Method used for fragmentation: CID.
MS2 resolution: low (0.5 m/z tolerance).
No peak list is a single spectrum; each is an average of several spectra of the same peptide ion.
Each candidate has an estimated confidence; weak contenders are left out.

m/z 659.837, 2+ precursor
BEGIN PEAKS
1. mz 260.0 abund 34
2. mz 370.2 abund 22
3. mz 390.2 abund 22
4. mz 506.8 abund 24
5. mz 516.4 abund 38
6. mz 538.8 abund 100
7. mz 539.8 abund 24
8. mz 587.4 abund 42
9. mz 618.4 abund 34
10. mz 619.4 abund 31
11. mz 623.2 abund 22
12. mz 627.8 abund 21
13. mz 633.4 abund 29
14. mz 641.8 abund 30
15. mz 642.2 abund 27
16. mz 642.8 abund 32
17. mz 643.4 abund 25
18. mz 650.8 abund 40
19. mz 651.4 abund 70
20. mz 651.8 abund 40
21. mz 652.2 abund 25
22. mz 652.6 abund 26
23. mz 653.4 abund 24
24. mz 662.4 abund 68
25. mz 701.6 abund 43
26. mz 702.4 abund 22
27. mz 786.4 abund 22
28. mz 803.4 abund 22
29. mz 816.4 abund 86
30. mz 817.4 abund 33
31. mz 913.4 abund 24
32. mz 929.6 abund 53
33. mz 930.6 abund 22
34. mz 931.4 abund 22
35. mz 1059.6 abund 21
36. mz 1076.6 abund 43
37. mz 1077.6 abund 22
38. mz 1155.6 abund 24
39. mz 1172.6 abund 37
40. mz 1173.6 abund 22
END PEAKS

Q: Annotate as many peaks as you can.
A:
  516.4 y4
  587.4 y5 +A
  701.6 y6 +N
  816.4 y7 +D
  929.6 y8 +L
  1076.6 y9 +M[+15.9949]
  538.8 y9²⁺
  390.2 b3 +IEM[+15.9949]
  618.4 b5 +LD
  803.4 b7 +NA
  1172.6 b10 +QQL
  370.2 y3-H2O
  786.4 b7-NH3
  913.4 b8-H2O
  1155.6 b10-NH3
  1059.6 b9 or y9-NH3
  650.8 parent-H2O²⁺
  702.4 y6 isotope
  817.4 y7 isotope
  930.6 y8 isotope
  1077.6 y9 isotope
  1173.6 b10 isotope

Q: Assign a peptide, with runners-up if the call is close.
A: IEM[+15.9949]LDNAQQLK
Conf.: 0.99

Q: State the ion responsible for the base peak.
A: The ion y9²⁺ accounts for m/z 538.8: the last 9 residues (MLDNAQQLK), charge 2+.

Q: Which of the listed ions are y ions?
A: y4, y5, y6, y7, y8 and y9.